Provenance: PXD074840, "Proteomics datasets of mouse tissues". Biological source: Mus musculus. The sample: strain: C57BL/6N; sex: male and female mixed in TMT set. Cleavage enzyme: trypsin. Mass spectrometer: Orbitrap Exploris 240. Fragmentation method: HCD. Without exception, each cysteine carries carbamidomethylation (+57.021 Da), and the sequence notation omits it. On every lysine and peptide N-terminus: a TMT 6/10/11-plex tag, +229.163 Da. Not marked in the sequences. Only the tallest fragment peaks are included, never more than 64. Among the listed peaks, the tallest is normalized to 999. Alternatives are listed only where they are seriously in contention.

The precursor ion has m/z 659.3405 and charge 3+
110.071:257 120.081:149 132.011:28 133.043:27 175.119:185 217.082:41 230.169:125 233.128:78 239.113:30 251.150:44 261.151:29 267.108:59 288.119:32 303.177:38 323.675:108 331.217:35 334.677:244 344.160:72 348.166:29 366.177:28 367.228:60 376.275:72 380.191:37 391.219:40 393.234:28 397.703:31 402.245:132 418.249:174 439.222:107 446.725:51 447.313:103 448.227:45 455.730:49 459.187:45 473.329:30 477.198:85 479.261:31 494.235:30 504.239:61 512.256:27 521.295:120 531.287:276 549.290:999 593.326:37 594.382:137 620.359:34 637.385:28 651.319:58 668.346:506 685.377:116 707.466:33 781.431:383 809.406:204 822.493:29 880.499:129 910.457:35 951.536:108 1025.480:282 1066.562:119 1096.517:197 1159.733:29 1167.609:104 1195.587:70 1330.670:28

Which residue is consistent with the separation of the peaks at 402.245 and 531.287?
The gap is 129.042, which matches glutamate (E), residue mass 129.043.

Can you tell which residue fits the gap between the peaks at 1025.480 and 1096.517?
The residue mass of alanine (A) is 71.037, which matches the gap of 71.037.

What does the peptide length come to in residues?
A total of 15 residues.

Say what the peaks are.
175.119 = y1 +R; 303.177 = y2 +Q; 402.245 = y3 +V; 531.287 = y4 +E; 668.346 = y5 +H; 334.677 = y5(2+); 781.431 = y6 +I; 391.219 = y6(2+); 880.499 = y7 +V; 951.536 = y8 +A; 1066.562 = y9 +D; 1167.609 = y10 +T; 1330.670 = y11 +Y; 331.217 = b1 +T; 418.249 = b2 +S; 549.290 = b3 +M; 809.406 = b5 +PY; 910.457 = b6 +T; 1025.480 = b7 +D; 1096.517 = b8 +A; 1195.587 = b9 +V; 651.319 = y5-17; 521.295 = a3; 217.082 = int. TD; 239.113 = int. HE-28; 251.150 = int. IH; 267.108 = int. HE; 288.119 = int. TDA; 348.166 = int. HEV-18; 366.177 = int. HEV; 380.191 = int. IHE; 477.198 = int. PYTD; 479.261 = int. VIHE; 494.235 = int. HEVQ; 110.071 = immonium H; 230.169 = cleaved tag

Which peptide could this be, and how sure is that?
TSMPYTDAVIHEVQR (firm)

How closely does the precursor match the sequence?
Calculated m/z: 659.3418; error: -2.0 ppm.

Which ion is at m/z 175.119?
The ion at m/z 175.119 is y1, corresponding to the last residue (R), charge 1+.